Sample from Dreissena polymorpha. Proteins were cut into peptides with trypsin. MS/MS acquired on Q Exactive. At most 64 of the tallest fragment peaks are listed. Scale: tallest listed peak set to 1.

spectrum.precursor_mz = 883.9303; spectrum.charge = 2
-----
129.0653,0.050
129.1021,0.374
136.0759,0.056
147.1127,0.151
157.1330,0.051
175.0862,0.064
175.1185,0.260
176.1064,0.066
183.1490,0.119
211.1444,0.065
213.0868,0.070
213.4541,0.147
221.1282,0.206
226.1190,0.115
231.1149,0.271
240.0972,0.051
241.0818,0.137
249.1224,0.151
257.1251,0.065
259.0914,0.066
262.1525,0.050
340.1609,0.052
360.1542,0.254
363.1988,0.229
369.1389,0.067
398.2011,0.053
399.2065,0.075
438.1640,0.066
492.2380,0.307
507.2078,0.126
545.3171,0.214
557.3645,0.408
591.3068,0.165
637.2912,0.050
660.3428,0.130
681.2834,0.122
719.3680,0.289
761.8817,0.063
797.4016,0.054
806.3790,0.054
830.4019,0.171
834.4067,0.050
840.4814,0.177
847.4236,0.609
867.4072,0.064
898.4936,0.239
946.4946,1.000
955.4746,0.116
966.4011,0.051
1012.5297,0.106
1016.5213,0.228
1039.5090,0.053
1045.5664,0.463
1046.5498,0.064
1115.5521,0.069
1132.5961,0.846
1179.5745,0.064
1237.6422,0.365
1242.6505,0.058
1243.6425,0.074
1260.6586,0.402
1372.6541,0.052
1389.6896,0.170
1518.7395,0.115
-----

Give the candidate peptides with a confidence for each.
1. FTEEQSVVQQVETSR 0.99

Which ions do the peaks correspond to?
y1 at 175.1185, a2 at 221.1282, b2-H2O at 231.1149, EE-H2O internal at 241.0818, b2 at 249.1224, QQ internal at 257.1251, EE internal at 259.0914, y2 at 262.1525, b3-H2O at 360.1542, y3 at 363.1988, y4 at 492.2380, b4 at 507.2078, y5 at 591.3068, y6 at 719.3680, y7-NH3 at 830.4019, y7 at 847.4236, y8 at 946.4946, y9 at 1045.5664, y10-NH3 at 1115.5521, y10 at 1132.5961, y11-H2O at 1242.6505, y11-NH3 at 1243.6425, y11 at 1260.6586, y12-NH3 at 1372.6541, y12 at 1389.6896, y13 at 1518.7395

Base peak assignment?
The peak at m/z 946.4946 comes from y8, that is, the last 8 residues (VQQVETSR), charge 1+.

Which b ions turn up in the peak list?
b2 and b4.

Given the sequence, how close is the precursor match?
Theoretical m/z = 883.9314, thus error = -1.2 ppm.

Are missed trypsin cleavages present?
Zero missed sites.